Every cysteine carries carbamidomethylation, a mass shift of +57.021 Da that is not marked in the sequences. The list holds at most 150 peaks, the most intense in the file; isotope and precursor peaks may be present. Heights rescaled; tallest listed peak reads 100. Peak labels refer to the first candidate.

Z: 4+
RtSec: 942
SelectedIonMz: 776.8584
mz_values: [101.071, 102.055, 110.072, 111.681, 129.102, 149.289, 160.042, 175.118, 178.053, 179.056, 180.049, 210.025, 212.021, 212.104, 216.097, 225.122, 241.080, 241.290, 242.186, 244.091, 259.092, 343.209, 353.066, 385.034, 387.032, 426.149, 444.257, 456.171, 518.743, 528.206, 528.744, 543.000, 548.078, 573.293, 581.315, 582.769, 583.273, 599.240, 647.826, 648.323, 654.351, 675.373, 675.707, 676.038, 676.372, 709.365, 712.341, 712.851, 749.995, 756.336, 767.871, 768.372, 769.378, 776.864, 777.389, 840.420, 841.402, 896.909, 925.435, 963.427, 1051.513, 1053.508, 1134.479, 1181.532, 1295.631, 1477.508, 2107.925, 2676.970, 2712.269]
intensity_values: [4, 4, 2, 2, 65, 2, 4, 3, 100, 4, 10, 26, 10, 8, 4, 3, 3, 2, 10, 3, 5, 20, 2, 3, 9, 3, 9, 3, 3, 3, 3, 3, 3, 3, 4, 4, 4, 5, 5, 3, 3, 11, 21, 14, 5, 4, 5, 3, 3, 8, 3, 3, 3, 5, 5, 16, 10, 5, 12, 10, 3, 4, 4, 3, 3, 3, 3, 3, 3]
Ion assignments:
175.118	y1 +R
343.209	y3 +PA
444.257	y4 +T
581.315	y5 +H
709.365	y6 +Q
925.435	y8 +SE
1053.508	y9 +Q
647.826	y11 2+ +IQ
712.341	y12 2+ +E
841.402	y14 2+ +EE
242.186	b2 +LK
654.351	b6
840.420	b8 +N(deam)A
1051.513	b10 +PN
518.743	y9-NH3 2+
582.769	y10-NH3 2+
767.871	y13-H2O 2+
896.909	y15-NH3 2+
456.171	int. PNED
528.206	int. PNNSN(deam)
599.240	int. PNNSN(deam)A
101.071	imm(Q)
102.055	imm(E)
110.072	imm(H)
583.273	y10-NH3 2+ iso1
648.323	y11 2+ iso1
768.372	y13-H2O 2+ iso1
First choice: LKPNNSN(deam)APNEDQEEEIQQSEQHTPAR
Conf.: more likely than not
Close rivals: LKPNN(deam)SNAPNEDQEEEIQQSEQHTPAR - less likely; LKPN(deam)NSNAPNEDQEEEIQQSEQHTPAR - less likely
The fragments leave the site open.
Organism: Homo sapiens; Measured neutral mass: 3103.404 Da

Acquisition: The biological source of the sample is Homo sapiens. Sample conditions: material: ejaculated spermatozoa. The experiment used HCD for fragmentation.